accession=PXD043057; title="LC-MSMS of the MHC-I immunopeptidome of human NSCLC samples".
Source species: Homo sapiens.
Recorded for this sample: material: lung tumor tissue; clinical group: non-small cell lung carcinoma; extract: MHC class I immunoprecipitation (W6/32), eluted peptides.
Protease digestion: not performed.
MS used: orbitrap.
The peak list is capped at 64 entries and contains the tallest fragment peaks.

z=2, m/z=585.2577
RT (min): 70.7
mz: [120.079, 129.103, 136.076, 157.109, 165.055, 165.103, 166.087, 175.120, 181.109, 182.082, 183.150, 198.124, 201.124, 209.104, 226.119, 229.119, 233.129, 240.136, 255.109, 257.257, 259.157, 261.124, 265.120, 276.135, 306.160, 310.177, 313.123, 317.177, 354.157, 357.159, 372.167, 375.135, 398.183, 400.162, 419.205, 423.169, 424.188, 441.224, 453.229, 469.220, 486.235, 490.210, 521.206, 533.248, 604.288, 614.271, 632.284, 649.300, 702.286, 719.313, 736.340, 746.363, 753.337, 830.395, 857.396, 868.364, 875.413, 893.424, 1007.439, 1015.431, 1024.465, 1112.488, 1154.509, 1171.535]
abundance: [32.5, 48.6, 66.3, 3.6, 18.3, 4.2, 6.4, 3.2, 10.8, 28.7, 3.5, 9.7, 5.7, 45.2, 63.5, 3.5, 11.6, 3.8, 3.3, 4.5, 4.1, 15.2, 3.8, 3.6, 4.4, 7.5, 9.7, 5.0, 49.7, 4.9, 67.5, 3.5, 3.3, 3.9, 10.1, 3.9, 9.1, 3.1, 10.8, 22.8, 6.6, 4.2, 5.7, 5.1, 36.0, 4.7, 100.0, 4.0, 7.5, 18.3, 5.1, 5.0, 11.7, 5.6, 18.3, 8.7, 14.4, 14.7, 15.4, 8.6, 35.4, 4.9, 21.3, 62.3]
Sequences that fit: {"HAYPYPQMY": "very strong, 99%"}
Mods: none
Theoretical neutral mass: 1168.5012 Da
Precursor mass error: -0.3 ppm
Backbone bonds with an ion: 6 of 8
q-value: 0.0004
From protein: Zinc finger protein 608 (ZNF608, Q9ULD9)
Position in protein: 1347-1355
Taxon: Homo sapiens
Annotated peaks:
- 136.076: Imm-Y
- 181.109: a2
- 182.082: y1
- 198.124: int(PQ-CO)
- 209.104: b2
- 226.119: int(PQ)
- 233.129: int(YP-CO)
- 261.124: int(YP)
- 313.123: y2
- 354.157: b3-H2O
- 357.159: int(PQM)
- 372.167: b3
- 423.169: y3-H2O
- 424.188: int(YPY)
- 441.224: a4
- 469.220: b4
- 486.235: int(PYPQ)
- 521.206: y4-NH3
- 604.288: a5
- 614.271: b5-H2O
- 632.284: b5
- 857.396: b7
- 1015.431: y8-NH3